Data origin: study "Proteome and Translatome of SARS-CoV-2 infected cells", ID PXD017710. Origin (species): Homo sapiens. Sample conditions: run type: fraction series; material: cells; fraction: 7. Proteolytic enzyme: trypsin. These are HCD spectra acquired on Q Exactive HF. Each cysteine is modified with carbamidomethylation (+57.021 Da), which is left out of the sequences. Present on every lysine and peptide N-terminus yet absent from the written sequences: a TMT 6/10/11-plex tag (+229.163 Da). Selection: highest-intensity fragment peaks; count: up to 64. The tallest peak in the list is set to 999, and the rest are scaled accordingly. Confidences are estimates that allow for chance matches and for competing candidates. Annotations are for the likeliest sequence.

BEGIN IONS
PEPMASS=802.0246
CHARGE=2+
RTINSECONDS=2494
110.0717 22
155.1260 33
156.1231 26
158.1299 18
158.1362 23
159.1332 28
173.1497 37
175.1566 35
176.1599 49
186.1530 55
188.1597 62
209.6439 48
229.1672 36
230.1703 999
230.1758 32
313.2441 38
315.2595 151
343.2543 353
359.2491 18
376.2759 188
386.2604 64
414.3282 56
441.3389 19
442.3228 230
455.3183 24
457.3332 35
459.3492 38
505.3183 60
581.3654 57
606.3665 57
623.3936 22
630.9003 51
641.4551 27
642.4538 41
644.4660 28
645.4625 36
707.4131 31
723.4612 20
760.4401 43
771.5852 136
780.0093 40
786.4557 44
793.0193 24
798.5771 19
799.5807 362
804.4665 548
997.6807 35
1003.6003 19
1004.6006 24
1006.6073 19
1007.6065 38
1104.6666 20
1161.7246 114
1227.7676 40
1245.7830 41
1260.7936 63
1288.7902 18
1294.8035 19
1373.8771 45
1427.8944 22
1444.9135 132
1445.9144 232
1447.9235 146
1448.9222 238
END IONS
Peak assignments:
230.17,tag ion
315.26,a1
343.25,b1
359.25,y1-NH3
376.28,y1
414.33,a2
442.32,b2
455.32,internal KP
457.33,internal VK
505.32,y2
581.37,y6++
606.37,y3
630.90,y7++
707.41,y4
771.59,a3
786.46,y5-H2O
793.02,precursor-H2O++
799.58,b3
804.47,y5
997.68,b5
1161.72,y6
1227.77,b7
1260.79,y7
Leading candidate: LVKPTTEK
P(correct): 99%
Modified residues: only the fixed ones | Error: +1.4 ppm | Intensity explained: 65% | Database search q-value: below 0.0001 | From protein: Ubiquitin-like modifier-activating enzyme 6 (UBA6, A0AVT1) | Protein positions: 1012-1019 | Species: Homo sapiens | Stretches of unproven order: none